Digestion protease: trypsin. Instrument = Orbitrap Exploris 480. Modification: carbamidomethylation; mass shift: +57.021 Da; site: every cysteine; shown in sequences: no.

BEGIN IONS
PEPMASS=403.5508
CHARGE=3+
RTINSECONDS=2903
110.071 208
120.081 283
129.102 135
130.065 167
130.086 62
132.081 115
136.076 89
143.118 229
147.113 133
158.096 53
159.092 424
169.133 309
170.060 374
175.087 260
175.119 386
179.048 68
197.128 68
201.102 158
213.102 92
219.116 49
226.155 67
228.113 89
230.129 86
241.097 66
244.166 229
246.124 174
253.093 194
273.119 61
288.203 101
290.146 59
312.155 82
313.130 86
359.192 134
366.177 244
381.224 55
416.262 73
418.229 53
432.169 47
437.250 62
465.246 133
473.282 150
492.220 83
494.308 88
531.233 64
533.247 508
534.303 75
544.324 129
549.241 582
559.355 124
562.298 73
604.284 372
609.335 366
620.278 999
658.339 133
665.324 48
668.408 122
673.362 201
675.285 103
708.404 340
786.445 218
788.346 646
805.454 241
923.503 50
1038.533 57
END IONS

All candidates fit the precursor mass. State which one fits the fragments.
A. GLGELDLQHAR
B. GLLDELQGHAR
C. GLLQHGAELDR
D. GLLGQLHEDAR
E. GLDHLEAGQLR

E, namely GLDHLEAGQLR. b and y ions matched in the spectrum: 2 for A, 2 for B, 3 for C, 2 for D and 10 for E.

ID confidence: 99%
Labelled peaks: 175.119 (y1+), 143.118 (a2+), 786.445 (y7+), 110.071 (Imm-H), 673.362 (y6+), 473.282 (y4+), 544.324 (y5+), 288.203 (y2+), 416.262 (y3+), 1038.533 (y9+), 923.503 (y8+), 665.324 (b6+)